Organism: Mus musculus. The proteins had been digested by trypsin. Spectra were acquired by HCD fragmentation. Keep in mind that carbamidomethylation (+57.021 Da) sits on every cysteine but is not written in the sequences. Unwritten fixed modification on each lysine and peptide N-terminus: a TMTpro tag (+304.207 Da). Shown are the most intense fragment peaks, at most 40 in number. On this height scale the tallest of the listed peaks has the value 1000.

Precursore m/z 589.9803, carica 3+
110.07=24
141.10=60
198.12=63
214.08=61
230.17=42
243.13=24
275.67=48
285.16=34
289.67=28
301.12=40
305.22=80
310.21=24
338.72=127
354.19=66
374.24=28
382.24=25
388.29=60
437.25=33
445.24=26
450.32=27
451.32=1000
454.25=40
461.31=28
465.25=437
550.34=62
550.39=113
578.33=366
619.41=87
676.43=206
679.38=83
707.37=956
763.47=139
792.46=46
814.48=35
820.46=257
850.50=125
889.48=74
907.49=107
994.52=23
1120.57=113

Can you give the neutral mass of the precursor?
With 1.00728 as the proton mass, (m/z − 1.00728) × 3 = 1766.919 Da.

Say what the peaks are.
451.32 = y1 +K; 550.39 = y2 +V; 465.25 = b1 +C; 578.33 = b2 +I; 707.37 = b3 +E; 820.46 = b4 +L; 907.49 = b5 +S; 994.52 = b6 +S; 619.41 = y3-H3PO4; 310.21 = y3-H3PO4(2+); 676.43 = y4-H3PO4; 338.72 = y4-H3PO4(2+); 763.47 = y5-H3PO4; 382.24 = y5-H3PO4(2+); 850.50 = y6-H3PO4; 889.48 = b5-H2O; 1120.57 = b8-H3PO4; 437.25 = a1; 550.34 = a2; 679.38 = a3; 792.46 = a4; 243.13 = internal IE; 305.22 = whole tag

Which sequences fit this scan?
CIELSSGS(+79.97)VK
Probability: 99%
Lower-ranked matches: none found